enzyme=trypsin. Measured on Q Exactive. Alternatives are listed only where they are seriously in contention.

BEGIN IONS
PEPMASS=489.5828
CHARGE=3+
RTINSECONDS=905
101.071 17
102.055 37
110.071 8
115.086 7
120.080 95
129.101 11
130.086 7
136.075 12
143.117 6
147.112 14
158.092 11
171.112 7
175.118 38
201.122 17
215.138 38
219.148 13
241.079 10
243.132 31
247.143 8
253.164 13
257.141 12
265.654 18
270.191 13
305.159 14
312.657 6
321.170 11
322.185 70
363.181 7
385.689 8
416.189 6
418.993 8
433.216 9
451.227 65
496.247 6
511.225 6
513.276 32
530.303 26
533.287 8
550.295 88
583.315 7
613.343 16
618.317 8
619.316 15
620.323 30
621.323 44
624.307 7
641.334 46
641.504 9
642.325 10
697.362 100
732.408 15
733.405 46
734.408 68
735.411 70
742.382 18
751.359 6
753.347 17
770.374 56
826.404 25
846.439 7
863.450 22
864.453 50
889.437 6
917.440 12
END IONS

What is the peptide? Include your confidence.
LRENQEFVEFR (prob. 0.99)

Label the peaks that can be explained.
- 175.118: y1 +R
- 322.185: y2 +F
- 451.227: y3 +E
- 550.295: y4 +V
- 697.362: y5 +F
- 826.404: y6 +E
- 270.191: b2 +LR
- 513.276: b4 +EN
- 257.141: b4^2+
- 641.334: b5 +Q
- 321.170: b5^2+
- 770.374: b6 +E
- 385.689: b6^2+
- 917.440: b7 +F
- 158.092: y1-17
- 305.159: y2-17
- 433.216: y3-18
- 253.164: b2-17
- 496.247: b4-17
- 624.307: b5-17
- 312.657: b5-17^2+
- 753.347: b6-17
- 742.382: a6
- 219.148: internal FV-28
- 247.143: internal FV
- 101.071: Q immonium
- 102.055: E immonium
- 120.080: F immonium

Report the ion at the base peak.
The signal at m/z 697.362 is annotated y5: the last 5 residues (FVEFR), charge 1+.

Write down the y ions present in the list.
y1, y2, y3, y4, y5 and y6.

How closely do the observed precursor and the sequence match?
Compared with the calculated m/z (489.5844), the error amounts to -3.3 ppm.